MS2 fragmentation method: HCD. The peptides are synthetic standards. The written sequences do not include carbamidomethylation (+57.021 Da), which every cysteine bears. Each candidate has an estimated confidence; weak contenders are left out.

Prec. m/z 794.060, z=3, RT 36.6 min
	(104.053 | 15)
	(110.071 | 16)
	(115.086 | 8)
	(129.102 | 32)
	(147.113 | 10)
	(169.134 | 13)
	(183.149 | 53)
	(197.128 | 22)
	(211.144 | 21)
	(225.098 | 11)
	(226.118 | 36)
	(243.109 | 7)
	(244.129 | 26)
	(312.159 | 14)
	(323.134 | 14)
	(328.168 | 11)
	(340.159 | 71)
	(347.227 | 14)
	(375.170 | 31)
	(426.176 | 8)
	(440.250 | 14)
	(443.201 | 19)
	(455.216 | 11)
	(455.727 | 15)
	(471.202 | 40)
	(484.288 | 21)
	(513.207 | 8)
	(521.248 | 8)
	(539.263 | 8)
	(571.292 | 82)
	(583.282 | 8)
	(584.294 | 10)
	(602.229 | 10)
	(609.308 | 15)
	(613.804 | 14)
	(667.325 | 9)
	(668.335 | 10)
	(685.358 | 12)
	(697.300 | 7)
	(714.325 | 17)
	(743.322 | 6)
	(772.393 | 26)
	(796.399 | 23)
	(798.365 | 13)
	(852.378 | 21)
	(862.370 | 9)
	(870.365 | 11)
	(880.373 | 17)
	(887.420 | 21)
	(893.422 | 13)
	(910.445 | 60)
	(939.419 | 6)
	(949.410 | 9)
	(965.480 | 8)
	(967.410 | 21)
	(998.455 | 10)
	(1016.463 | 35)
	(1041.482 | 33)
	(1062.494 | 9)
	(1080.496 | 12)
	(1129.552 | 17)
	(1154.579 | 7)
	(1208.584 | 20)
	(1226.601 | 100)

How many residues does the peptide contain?
The peptide has 21 residues.

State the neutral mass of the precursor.
2379.158 Da. Working: subtract the proton mass 1.00728 from the m/z, then multiply by 3.

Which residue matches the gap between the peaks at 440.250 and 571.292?
The separation is 131.042, consistent with methionine (M) at residue mass 131.040.

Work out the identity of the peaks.
- 147.113: y1
- 347.227: y3
- 484.288: y4
- 685.358: y6
- 772.393: y7
- 887.420: y8
- 1016.463: y9
- 1129.552: y10
- 1226.601: y11
- 613.804: y11^2
- 244.129: b2
- 440.250: b4
- 571.292: b5
- 668.335: b6
- 796.399: b7
- 910.445: b8
- 455.727: b8^2
- 1041.482: b9
- 521.248: b9^2
- 1154.579: b10
- 129.102: y1-H2O
- 998.455: y9-H2O
- 1208.584: y11-H2O
- 226.118: b2-H2O
- 893.422: b8-NH3
- 169.134: int PV-CO
- 183.149: int IP-CO
- 197.128: int PV
- 211.144: int IP
- 225.098: int SH
- 243.109: int QN
- 328.168: int PVM
- 340.159: int PQN
- 426.176: int SNSH
- 455.216: int PLED
- 471.202: int MPQN
- 667.325: int PVMPQN
- 104.053: immonium M
- 110.071: immonium H

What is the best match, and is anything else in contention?
KDPVMPQNMIPLEDSNSHSLK - 99%

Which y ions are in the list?
y1, y3, y4, y6, y7, y8, y9, y10 and y11.